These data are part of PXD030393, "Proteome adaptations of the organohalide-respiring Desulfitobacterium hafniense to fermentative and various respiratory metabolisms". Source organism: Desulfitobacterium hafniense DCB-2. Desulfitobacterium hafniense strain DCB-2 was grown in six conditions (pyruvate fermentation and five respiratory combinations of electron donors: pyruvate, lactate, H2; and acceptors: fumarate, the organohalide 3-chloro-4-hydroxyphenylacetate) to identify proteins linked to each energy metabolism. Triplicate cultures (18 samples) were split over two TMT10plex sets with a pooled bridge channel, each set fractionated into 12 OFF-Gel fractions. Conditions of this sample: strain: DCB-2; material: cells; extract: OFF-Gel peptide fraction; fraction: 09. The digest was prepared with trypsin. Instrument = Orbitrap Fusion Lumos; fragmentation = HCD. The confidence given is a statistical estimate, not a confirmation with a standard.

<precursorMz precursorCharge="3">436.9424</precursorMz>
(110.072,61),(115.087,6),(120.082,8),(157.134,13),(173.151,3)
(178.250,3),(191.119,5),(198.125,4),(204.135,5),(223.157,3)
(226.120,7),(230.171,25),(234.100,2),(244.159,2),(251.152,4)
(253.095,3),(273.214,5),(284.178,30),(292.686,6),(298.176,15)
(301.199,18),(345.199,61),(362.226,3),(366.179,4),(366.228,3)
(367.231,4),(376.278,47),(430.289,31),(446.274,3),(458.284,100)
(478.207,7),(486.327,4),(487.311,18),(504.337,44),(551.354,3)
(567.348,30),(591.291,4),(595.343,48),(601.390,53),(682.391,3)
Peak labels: 110.072 = immonium H, 198.125 = internal PQ-CO, 223.157 = internal LH-CO, 226.120 = internal PQ, 230.171 = tag ion, 244.159 = y2-NH3^2, 251.152 = internal LH, 292.686 = y3-NH3^2, 298.176 = b3^2, 301.199 = y3^2, 345.199 = b1, 376.278 = y1, 430.289 = a2, 458.284 = b2, 486.327 = y2-H2O, 487.311 = y2-NH3, 504.337 = y2, 567.348 = a3, 595.343 = b3, 601.390 = y3
Likeliest peptide: [+229.1629]-DLHLPQK[+229.1629]
Conf.: 0.98
Other candidates: n/a
Modified residues: a TMT 6/10/11-plex tag on the N-terminus and a TMT 6/10/11-plex tag on K7
Formula: C54[13C]8H103N13[15N]2O15
Monoisotopic mass: 1307.7967 Da
Precursor mass error: +6.6 ppm
Intensity explained: 83%
Cleavages seen: 6 of 6
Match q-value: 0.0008
Protein's organism: Desulfitobacterium hafniense
Order not fixed by the main ion series: none